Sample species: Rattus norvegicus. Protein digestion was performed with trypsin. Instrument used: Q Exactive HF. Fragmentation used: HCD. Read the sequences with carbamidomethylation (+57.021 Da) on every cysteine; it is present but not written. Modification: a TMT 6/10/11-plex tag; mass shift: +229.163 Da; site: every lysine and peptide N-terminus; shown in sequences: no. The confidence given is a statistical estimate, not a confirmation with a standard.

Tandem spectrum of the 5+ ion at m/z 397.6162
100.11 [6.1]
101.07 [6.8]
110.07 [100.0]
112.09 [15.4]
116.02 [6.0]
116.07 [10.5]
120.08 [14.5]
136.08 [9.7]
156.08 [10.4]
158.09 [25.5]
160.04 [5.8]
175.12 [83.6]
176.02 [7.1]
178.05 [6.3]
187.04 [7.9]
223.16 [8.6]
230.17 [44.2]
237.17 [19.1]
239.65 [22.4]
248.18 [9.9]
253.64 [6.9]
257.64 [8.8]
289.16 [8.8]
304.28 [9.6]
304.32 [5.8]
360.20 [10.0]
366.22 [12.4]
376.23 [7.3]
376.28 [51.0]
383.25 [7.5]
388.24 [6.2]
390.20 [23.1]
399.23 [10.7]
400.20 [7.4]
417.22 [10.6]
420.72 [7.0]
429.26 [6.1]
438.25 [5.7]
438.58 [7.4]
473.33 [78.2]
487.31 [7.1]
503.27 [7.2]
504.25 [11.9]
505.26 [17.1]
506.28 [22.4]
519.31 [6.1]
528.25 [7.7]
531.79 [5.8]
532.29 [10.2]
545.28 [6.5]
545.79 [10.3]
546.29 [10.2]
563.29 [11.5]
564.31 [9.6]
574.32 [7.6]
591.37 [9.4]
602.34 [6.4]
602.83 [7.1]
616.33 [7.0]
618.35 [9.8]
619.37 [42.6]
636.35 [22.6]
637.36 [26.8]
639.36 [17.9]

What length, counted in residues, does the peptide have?
Residues: 14.

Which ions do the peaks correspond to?
y1 +R = 175.12, y2 +N = 289.16, y3 +Q = 417.22, y4 +Q = 545.28, y13+++ = 532.29, b1 +C = 390.20, b3 +LA = 574.32, b5++ +HE = 420.72, b7++ +LH = 545.79, b8++ +L = 602.34, y1-NH3 = 158.09, y3-NH3 = 400.20, y4-NH3 = 528.25, y9-NH3++ = 564.31, immonium Q = 101.07, immonium H = 110.07, immonium R-NH3 = 112.09, intact tag = 230.17, b8++ 13C = 602.83

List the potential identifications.
CLAHELHLHVQQNR - near certain, 99%

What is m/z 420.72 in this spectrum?
The signal at m/z 420.72 is annotated b5++: the first 5 residues (CLAHE), charge 2+.

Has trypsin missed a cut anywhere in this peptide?
No.

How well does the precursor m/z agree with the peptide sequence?
The theoretical m/z is 397.6158, which gives an error of +1.1 ppm.

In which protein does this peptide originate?
SET binding factor 1 (Sbf1, M0RAP5), residues 600 to 613.